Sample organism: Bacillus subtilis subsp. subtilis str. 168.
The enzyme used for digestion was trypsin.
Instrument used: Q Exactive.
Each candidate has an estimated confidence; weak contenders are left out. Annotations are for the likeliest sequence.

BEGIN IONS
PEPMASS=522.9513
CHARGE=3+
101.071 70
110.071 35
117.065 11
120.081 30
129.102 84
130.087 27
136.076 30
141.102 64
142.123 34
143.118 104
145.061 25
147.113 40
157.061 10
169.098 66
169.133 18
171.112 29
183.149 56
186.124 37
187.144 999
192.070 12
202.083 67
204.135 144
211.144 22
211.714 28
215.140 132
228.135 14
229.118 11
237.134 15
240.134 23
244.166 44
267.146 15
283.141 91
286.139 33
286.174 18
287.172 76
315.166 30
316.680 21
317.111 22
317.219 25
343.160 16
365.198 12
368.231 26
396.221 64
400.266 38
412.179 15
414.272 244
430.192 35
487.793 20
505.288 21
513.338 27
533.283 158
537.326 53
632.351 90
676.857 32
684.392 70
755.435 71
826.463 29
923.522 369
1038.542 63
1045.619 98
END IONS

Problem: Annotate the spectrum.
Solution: y(1) = 147.113, y(2) = 244.166, y(3) = 400.266, y(4) = 537.326, y(5) = 684.392, y(6) = 755.435, y(7) = 826.463, y(8) = 923.522, y(9) = 1038.542, y(13)^2 = 676.857, b(2) = 215.140, y(1)-18 = 129.102, y(1)-17 = 130.087, a(2) = 187.144, SG-28 internal = 117.065, PA-28 internal = 141.102, GI-28 internal = 143.118, SG internal = 145.061, PA internal = 169.098, GI internal = 171.112, SGG internal = 202.083, GGI internal = 228.135, ID internal = 229.118, PAA internal = 240.134, GID internal = 286.139, LSGG internal = 315.166, GGID internal = 343.160, imm(H) = 110.071, imm(F) = 120.081

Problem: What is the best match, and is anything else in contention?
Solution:
* TLSGGIDPAAFHRPK | 0.99